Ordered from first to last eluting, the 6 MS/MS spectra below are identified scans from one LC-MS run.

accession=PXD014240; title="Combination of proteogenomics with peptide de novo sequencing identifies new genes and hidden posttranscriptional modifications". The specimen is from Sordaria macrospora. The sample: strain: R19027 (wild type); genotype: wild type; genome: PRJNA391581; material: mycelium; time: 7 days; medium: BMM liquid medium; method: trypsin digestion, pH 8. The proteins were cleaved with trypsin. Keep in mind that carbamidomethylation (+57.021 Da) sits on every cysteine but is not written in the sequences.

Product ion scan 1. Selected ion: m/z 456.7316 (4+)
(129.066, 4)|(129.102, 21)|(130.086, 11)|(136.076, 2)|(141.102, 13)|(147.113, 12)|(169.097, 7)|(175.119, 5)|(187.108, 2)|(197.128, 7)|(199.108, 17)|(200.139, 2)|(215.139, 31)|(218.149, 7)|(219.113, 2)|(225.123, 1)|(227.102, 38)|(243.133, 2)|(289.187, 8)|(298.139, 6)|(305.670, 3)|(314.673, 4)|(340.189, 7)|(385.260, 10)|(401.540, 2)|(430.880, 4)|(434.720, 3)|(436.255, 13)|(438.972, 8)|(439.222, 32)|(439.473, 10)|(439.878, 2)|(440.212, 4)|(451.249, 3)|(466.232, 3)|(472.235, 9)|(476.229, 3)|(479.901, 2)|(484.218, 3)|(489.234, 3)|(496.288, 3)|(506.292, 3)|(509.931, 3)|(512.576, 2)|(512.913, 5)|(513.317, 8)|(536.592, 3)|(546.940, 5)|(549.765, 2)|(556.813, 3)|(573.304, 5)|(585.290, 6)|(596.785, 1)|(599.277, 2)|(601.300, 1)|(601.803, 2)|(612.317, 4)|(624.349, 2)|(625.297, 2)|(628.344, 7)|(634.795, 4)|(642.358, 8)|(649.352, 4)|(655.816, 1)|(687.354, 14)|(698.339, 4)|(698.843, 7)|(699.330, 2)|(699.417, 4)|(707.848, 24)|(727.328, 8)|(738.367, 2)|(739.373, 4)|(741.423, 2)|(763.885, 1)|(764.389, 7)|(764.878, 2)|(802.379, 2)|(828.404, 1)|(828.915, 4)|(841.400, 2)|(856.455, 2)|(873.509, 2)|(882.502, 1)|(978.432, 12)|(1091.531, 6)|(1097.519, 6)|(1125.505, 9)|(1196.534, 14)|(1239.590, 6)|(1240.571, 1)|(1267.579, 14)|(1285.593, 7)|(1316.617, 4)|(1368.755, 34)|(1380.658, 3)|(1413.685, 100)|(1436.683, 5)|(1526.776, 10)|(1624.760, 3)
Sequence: APEIPDRDKDGGHFAAK (0.99)
Modified residues: none; Error: +0.6 ppm; Share of listed intensity explained: 35%; Organism: Sordaria macrospora; Order not shown by the fragments: R7-K9
Assigned peaks:
* 129.102 = y1-18
* 130.086 = y1-17
* 141.102 = a2
* 147.113 = y1
* 169.097 = b2
* 200.139 = y2-18
* 218.149 = y2
* 289.187 = y3
* 298.139 = b3
* 436.255 = y4
* 438.972 = y16^4+
* 512.576 = b14^3+
* 573.304 = y5
* 601.300 = y11^2+
* 687.354 = y7
* 698.339 = y13-18^2+
* 698.843 = y13-17^2+
* 763.885 = y14^2+
* 802.379 = y8
* 828.404 = y15^2+
* 1316.617 = y12
* 1413.685 = y13
* 1526.776 = y14

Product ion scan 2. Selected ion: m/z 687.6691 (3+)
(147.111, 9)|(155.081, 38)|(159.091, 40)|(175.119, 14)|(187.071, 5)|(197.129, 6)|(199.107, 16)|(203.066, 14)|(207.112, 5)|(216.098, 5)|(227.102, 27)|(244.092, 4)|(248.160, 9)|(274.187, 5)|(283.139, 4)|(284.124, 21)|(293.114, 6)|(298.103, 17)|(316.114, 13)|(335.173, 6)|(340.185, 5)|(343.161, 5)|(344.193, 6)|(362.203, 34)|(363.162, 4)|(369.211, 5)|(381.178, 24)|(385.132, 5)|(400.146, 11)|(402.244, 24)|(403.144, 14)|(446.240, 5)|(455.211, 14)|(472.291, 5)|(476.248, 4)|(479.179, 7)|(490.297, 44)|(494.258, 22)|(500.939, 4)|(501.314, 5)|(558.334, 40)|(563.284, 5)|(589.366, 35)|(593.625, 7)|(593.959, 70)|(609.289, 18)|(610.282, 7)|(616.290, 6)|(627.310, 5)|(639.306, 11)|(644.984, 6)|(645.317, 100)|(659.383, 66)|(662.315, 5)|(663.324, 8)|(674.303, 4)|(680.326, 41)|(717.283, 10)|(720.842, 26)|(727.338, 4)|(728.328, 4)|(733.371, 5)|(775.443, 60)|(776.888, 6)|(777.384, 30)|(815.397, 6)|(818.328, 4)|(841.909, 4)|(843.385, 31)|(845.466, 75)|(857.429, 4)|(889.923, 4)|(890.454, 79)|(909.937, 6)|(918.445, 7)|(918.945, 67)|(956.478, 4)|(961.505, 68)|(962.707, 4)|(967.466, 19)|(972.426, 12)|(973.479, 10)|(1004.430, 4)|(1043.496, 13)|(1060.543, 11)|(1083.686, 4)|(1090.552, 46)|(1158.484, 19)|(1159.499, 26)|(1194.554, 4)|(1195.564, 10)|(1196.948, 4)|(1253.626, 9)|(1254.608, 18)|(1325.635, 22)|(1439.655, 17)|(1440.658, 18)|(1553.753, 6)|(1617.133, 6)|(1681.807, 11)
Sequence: GAPGPEIDAYEADWVKNTK (0.99)
Modified residues: none; Error: +0.2 ppm; Share of listed intensity explained: 34%; Organism: Sordaria macrospora; Order not shown by the fragments: G1-A2, D8-A9, A12-D13
Assigned peaks:
* 147.111 = y1
* 159.091 = Imm-W
* 248.160 = y2
* 283.139 = b4
* 284.124 = internal GPE
* 298.103 = internal EAD-18
* 316.114 = internal EAD
* 340.185 = internal PEI
* 344.193 = y3-18
* 362.203 = y3
* 381.178 = internal PGPE
* 455.211 = internal PEID
* 472.291 = y4-18
* 479.179 = internal DAYE
* 490.297 = y4
* 494.258 = internal PGPEI
* 589.366 = y5
* 609.289 = internal PGPEID
* 627.310 = y10^2+
* 644.984 = y17^3+
* 775.443 = y6
* 776.888 = y13^2+
* 889.923 = y15^2+
* 909.937 = y16-17^2+
* 918.445 = y16^2+
* 961.505 = y8
* 1090.552 = y9
* 1253.626 = y10
* 1439.655 = y12
* 1440.658 = y12 iso1
* 1681.807 = y14

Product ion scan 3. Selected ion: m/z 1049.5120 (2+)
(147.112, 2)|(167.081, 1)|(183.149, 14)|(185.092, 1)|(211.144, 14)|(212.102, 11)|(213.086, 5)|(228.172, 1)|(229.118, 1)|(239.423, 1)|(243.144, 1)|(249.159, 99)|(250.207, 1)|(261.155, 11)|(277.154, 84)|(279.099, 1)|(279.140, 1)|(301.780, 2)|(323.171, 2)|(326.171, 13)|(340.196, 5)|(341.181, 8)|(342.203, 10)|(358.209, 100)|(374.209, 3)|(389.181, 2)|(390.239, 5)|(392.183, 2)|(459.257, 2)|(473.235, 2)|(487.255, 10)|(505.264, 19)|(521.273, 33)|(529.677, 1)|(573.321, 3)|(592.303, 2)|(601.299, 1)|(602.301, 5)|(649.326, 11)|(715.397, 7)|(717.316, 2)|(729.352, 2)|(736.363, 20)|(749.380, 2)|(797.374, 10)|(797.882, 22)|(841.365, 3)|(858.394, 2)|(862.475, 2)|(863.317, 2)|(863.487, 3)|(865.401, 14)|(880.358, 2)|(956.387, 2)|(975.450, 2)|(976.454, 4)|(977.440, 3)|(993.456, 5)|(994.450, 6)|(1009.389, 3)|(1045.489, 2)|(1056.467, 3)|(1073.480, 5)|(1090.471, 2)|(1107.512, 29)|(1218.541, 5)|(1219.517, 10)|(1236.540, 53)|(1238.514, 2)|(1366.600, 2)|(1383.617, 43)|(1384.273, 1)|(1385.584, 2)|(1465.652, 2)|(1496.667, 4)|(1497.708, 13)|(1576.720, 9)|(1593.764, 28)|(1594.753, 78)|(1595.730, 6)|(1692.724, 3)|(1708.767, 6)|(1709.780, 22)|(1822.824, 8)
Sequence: YLLDPLFENQESGAYPNK (0.99)
Modified residues: none; Error: +1.9 ppm; Share of listed intensity explained: 76%; Organism: Sordaria macrospora; Order not shown by the fragments: Y1-L2, P5-L6
Assigned peaks:
* 147.112 = y1
* 183.149 = internal PL-28
* 185.092 = internal DP-28
* 211.144 = internal PL
* 212.102 = internal PN
* 213.086 = internal DP
* 229.118 = internal LD
* 243.144 = y2-18
* 249.159 = a2
* 261.155 = y2
* 277.154 = b2
* 326.171 = internal LDP
* 340.196 = y3-18
* 341.181 = y3-17
* 342.203 = internal LLD
* 358.209 = y3
* 389.181 = internal GAYP
* 390.239 = b3
* 473.235 = internal DPLF
* 487.255 = b4-18
* 505.264 = b4
* 521.273 = y4
* 592.303 = y5
* 601.299 = internal PLFEN
* 649.326 = y6
* 715.397 = b6
* 729.352 = internal PLFENQ
* 736.363 = y7
* 797.374 = y14^2+
* 862.475 = b7
* 865.401 = y8
* 975.450 = y9-18
* 976.454 = y9-17
* 993.456 = y9
* 1090.471 = y10-17
* 1107.512 = y10
* 1218.541 = y11-18
* 1219.517 = y11-17
* 1236.540 = y11
* 1366.600 = y12-17
* 1383.617 = y12
* 1576.720 = y14-17
* 1593.764 = y14
* 1708.767 = y15

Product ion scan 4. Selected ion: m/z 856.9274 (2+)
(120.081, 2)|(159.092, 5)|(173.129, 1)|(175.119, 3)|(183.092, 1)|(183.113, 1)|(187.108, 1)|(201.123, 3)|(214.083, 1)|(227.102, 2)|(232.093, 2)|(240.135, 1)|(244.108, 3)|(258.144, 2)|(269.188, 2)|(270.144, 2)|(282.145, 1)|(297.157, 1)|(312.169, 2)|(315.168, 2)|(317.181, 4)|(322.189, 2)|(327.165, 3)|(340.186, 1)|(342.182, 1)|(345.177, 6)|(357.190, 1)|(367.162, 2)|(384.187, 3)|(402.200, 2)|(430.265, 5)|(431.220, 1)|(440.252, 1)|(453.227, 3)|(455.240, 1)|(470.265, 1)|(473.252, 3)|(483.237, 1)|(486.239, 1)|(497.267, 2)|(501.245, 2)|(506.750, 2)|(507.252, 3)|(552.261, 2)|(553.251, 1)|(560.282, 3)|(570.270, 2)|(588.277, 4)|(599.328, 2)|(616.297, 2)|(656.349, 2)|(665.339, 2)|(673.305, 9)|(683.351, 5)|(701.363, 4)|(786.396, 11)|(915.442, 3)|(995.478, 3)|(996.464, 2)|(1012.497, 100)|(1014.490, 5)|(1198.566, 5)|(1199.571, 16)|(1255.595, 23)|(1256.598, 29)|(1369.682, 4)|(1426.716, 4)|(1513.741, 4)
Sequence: LSSGLGWPELGYMFR (0.99)
Modified residues: none; Error: +0.6 ppm; Share of listed intensity explained: 74%; Organism: Sordaria macrospora; Order not shown by the fragments: L1-S2, S3-G4
Assigned peaks:
* 120.081 = Imm-F
* 159.092 = Imm-W
* 173.129 = a2
* 175.119 = y1
* 183.113 = b2-18
* 201.123 = b2
* 214.083 = internal SSG-18
* 227.102 = internal PE
* 232.093 = internal SSG
* 240.135 = internal SGL-18
* 244.108 = internal GW
* 258.144 = internal SGL
* 270.144 = b3-18
* 315.168 = internal SGLG
* 317.181 = a4
* 322.189 = y2
* 327.165 = b4-18
* 340.186 = internal PEL
* 345.177 = b4
* 357.190 = internal LGW
* 440.252 = b5-18
* 453.227 = y3
* 497.267 = b6-18
* 506.750 = y8^2+
* 616.297 = y4
* 673.305 = y5
* 683.351 = b7-18
* 701.363 = b7
* 786.396 = y6
* 915.442 = y7
* 995.478 = y8-17
* 1012.497 = y8
* 1198.566 = y9
* 1255.595 = y10
* 1256.598 = y10 iso1

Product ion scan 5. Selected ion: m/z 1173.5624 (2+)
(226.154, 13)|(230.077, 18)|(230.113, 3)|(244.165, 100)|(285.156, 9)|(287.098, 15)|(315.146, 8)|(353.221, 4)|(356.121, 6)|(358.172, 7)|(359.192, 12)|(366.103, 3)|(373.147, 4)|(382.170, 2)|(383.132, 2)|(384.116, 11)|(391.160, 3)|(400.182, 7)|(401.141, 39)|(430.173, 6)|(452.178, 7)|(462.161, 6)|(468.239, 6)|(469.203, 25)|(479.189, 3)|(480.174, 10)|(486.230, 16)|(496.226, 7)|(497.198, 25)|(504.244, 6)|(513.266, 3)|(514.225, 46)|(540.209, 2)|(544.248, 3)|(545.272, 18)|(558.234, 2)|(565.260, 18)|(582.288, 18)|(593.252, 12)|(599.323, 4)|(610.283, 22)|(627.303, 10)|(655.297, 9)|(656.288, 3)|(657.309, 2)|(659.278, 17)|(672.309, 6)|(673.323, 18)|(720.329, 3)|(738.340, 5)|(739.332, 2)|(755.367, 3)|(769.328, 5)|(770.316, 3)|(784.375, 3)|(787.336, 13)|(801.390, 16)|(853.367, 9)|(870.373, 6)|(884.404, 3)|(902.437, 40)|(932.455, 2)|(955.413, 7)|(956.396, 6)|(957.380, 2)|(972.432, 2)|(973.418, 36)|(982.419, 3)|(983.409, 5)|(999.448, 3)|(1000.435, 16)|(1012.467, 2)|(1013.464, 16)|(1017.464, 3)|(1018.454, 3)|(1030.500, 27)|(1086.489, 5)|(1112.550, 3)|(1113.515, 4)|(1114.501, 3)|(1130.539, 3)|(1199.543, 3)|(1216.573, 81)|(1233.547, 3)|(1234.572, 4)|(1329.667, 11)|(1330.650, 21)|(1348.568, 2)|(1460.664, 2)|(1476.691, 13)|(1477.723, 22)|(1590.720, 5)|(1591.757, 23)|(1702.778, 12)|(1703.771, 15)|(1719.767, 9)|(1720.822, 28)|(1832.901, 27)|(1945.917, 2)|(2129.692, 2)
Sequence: NDGNLLQDFIWQTQQWDPK (0.99)
Modified residues: none; Error: +1.1 ppm; Share of listed intensity explained: 65%; Organism: Sordaria macrospora; Order not shown by the fragments: N1-D2, D8-F9, P18-K19
Assigned peaks:
* 226.154 = y2-18
* 230.077 = b2
* 230.113 = internal QT
* 244.165 = y2
* 285.156 = internal GNL
* 287.098 = b3
* 315.146 = internal WQ
* 358.172 = internal QTQ
* 359.192 = y3
* 373.147 = a4
* 383.132 = b4-18
* 384.116 = b4-17
* 391.160 = internal QDF
* 400.182 = internal DGNL
* 401.141 = b4
* 430.173 = internal QWD
* 486.230 = a5
* 497.198 = b5-17
* 504.244 = internal LQDF
* 514.225 = b5
* 544.248 = internal WQTQ
* 545.272 = y4
* 558.234 = internal QQWD
* 610.283 = b6-17
* 627.303 = b6
* 673.323 = y5
* 738.340 = b7-17
* 755.367 = b7
* 801.390 = y6
* 853.367 = b8-17
* 902.437 = y7
* 999.448 = b9-18
* 1000.435 = b9-17
* 1013.464 = y8-17
* 1017.464 = b9
* 1030.500 = y8
* 1113.515 = b10-17
* 1130.539 = b10
* 1199.543 = y9-17
* 1216.573 = y9
* 1329.667 = y10
* 1591.757 = y12
* 1702.778 = y13-17
* 1703.771 = y13-17 iso1
* 1832.901 = y14

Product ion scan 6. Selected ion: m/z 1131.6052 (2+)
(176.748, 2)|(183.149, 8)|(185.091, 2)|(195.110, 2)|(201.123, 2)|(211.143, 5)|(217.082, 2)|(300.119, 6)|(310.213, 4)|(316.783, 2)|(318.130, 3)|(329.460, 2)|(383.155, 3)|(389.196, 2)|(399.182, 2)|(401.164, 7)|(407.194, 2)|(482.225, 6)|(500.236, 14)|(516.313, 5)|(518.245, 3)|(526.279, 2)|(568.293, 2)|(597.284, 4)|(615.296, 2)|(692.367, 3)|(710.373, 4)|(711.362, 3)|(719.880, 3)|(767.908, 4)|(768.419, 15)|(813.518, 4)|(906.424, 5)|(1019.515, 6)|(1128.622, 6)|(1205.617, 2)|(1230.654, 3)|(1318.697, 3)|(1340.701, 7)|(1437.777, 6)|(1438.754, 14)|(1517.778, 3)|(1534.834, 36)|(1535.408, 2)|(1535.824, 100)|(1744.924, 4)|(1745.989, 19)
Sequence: VTDTTPIPPPDWEALIGQIAK (0.90)
Modified residues: none; Error: +0.7 ppm; Share of listed intensity explained: 33%; Organism: Sordaria macrospora; Order not shown by the fragments: V1-T2, D3-T5, P10-D11, W12-E13, A14-I16, G17-K21
Assigned peaks:
* 201.123 = b2
* 300.119 = internal TDT-18
* 318.130 = internal TDT
* 399.182 = b4-18
* 407.194 = internal PPPD
* 500.236 = b5-18
* 516.313 = y5
* 518.245 = b5
* 597.284 = b6-18
* 615.296 = b6
* 710.373 = b7-18
* 767.908 = y14^2+
* 813.518 = y8
* 1128.622 = y10
* 1340.701 = y12
* 1437.777 = y13
* 1517.778 = y14-17
* 1534.834 = y14